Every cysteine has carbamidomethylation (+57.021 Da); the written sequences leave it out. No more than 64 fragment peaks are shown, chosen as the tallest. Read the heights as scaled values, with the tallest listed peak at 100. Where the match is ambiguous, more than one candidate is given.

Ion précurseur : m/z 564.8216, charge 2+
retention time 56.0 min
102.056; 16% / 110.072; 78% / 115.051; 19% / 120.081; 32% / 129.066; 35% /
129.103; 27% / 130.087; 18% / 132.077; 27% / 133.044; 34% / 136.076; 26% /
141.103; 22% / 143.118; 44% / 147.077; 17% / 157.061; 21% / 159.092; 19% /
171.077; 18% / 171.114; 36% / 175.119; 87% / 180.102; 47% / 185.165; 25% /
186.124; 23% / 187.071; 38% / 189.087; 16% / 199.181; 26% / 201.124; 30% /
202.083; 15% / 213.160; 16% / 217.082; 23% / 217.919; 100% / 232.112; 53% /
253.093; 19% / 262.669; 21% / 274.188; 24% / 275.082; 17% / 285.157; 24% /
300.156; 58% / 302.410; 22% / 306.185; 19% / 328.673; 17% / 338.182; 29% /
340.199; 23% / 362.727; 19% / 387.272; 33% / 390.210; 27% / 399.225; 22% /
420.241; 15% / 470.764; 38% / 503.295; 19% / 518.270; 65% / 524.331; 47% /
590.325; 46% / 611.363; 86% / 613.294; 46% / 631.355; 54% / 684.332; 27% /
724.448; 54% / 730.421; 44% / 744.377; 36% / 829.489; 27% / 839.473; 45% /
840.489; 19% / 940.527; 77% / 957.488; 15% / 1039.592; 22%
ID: GEIVVIGATNR 99%
Chemical formula: C48H85N15O16
Monoisotopic mass: 1127.6299 Da
Mass error: -1.1 ppm
Matched intensity: 21%
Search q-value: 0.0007
Residues the ladder does not order: G1-E2, G7-A8
What each peak is:
102.056; 16% "imm E" / 110.072; 78% "unknown" / 115.051; 19% "unknown" / 120.081; 32% "unknown" / 129.066; 35% "unknown" /
129.103; 27% "unknown" / 130.087; 18% "unknown" / 132.077; 27% "unknown" / 133.044; 34% "unknown" / 136.076; 26% "unknown" /
141.103; 22% "unknown" / 143.118; 44% "unknown" / 147.077; 17% "unknown" / 157.061; 21% "unknown" / 159.092; 19% "unknown" /
171.077; 18% "unknown" / 171.114; 36% "unknown" / 175.119; 87% "y1" / 180.102; 47% "unknown" / 185.165; 25% "unknown" /
186.124; 23% "unknown" / 187.071; 38% "b2" / 189.087; 16% "unknown" / 199.181; 26% "unknown" / 201.124; 30% "unknown" /
202.083; 15% "unknown" / 213.160; 16% "unknown" / 217.082; 23% "unknown" / 217.919; 100% "unknown" / 232.112; 53% "unknown" /
253.093; 19% "unknown" / 262.669; 21% "unknown" / 274.188; 24% "unknown" / 275.082; 17% "unknown" / 285.157; 24% "unknown" /
300.156; 58% "b3" / 302.410; 22% "unknown" / 306.185; 19% "unknown" / 328.673; 17% "unknown" / 338.182; 29% "unknown" /
340.199; 23% "unknown" / 362.727; 19% "unknown" / 387.272; 33% "unknown" / 390.210; 27% "y3" / 399.225; 22% "b4" /
420.241; 15% "unknown" / 470.764; 38% "unknown" / 503.295; 19% "unknown" / 518.270; 65% "y5" / 524.331; 47% "unknown" /
590.325; 46% "unknown" / 611.363; 86% "unknown" / 613.294; 46% "unknown" / 631.355; 54% "y6" / 684.332; 27% "unknown" /
724.448; 54% "unknown" / 730.421; 44% "y7" / 744.377; 36% "unknown" / 829.489; 27% "y8" / 839.473; 45% "unknown" /
840.489; 19% "b9" / 940.527; 77% "unknown" / 957.488; 15% "unknown" / 1039.592; 22% "unknown"

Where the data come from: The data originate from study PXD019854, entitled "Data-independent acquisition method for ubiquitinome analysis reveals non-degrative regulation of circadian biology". Species: Homo sapiens. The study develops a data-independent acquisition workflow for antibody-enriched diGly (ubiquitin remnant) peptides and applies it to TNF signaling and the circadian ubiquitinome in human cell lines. Digestion of the proteins employed trypsin. Fragmentation was carried out by HCD, with Q Exactive as the instrument.